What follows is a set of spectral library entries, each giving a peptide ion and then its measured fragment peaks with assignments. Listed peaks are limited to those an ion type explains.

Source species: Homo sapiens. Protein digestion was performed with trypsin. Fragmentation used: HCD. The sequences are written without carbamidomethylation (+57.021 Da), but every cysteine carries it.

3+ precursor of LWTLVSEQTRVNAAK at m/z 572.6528
708.893/100% y13(2+)
601.828/61% y11(2+)
272.176/51% a2
215.139/43% int(TL)
129.102/42% y1-18
187.144/40% int(TL-28)
1103.577/40% y10
658.371/39% y12(2+)
300.170/39% b2
552.293/34% y10(2+)
147.113/30% y1
159.091/27% immonium W
130.086/19% y1-17
1202.645/17% y11
801.934/14% y14(2+)
401.218/12% b3
218.149/10% y2
383.207/10% b3-18
887.510/9% y8
1016.551/8% y9
700.385/8% y13-17(2+)
289.187/8% y3
759.455/7% y7
793.425/6% y14-17(2+)
1086.557/6% y10-17
699.893/6% y13-18(2+)
102.055/6% immonium E
508.775/6% y9(2+)
101.071/5% immonium Q
314.205/5% int(TLV)
288.134/5% int(WT)
197.128/5% int(TL-18)
792.933/5% y14-18(2+)
200.140/4% y2-18
201.123/4% y2-17
Conf.: 0.99

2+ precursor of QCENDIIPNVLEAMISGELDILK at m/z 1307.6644
1741.938/100% y16
630.182/83% b5-17
760.291/31% b6
743.267/27% b6-17
629.197/24% b5-18
647.207/20% b5
519.149/19% int(CEND)
742.281/18% b6-18
272.069/17% b2-17
855.364/17% b7-18
856.352/16% b7-17
1431.773/15% y13
873.374/15% b7
1855.027/14% y17
289.096/14% b2
1189.649/13% y11
1318.691/12% y12
987.569/11% y9
401.111/11% b3-17
732.297/10% a6
418.138/10% b3
787.455/10% y7
1118.611/9% y10
343.160/7% int(NDI)
311.171/7% int(PNV)
515.153/7% b4-17
359.119/7% int(END)
624.337/7% int(PNVLEA)
553.297/6% int(PNVLE)
488.306/6% y4
601.392/6% y5
260.196/6% y2
845.378/5% a7
373.280/5% y3
424.255/5% int(IPNV)
404.122/5% int(CEN)
532.177/5% b4
472.203/5% int(ENDI)
290.077/4% int(CE)
341.109/4% int(END-18)
147.112/4% y1
400.128/4% b3-18
1530.841/4% y14
212.102/4% int(PN)
Conf.: 0.90